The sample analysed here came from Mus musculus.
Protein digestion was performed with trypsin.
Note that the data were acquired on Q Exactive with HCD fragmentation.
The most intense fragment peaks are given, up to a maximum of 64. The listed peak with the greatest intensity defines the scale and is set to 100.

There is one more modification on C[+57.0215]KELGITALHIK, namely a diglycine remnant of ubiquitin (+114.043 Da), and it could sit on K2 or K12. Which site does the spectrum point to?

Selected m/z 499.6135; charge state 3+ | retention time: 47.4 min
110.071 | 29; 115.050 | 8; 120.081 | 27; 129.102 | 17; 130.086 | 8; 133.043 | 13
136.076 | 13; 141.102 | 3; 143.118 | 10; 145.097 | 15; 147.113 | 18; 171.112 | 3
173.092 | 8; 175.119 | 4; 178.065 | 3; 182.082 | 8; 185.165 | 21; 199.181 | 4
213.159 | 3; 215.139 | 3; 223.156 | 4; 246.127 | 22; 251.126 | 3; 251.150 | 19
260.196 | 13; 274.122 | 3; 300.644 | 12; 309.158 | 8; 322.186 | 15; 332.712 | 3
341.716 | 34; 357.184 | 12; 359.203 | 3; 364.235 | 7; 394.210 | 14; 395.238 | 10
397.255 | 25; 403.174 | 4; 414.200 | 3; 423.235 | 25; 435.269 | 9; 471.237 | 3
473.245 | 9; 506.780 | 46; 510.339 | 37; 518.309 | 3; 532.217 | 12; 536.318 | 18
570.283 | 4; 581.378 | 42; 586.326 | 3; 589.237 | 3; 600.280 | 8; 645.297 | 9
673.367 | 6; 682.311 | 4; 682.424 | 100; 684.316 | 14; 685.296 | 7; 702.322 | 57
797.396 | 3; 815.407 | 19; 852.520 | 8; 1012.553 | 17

Judged by y5 at 581.378, y6 at 682.424 and b5 at 702.322, the fit is to K2 and not to K12. It sits on K2: C[+57.0215]K[+114.0429]ELGITALHIK.

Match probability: 99%
Annotated peaks: y1 (147.11); y2 (260.20); y3 (397.26); y4 (510.34); y5 (581.38); y6 (682.42); y6++ (341.72); b2 (403.17); b3 (532.22); b4 (645.30); b5 (702.32); b6 (815.41); y1-H2O (129.10); y1-NH3 (130.09); y6-H2O++ (332.71); b5-H2O (684.32); b5-NH3 (685.30); b6-H2O (797.40); a1 (133.04); LG-CO internal (143.12); TA-CO internal (145.10); LG internal (171.11); TA internal (173.09); IT internal (215.14); LH-CO internal (223.16); LH internal (251.15); ALH internal (322.19); LHI internal (364.24); TALH internal (423.24); ALHI internal (435.27); imm. H (110.07)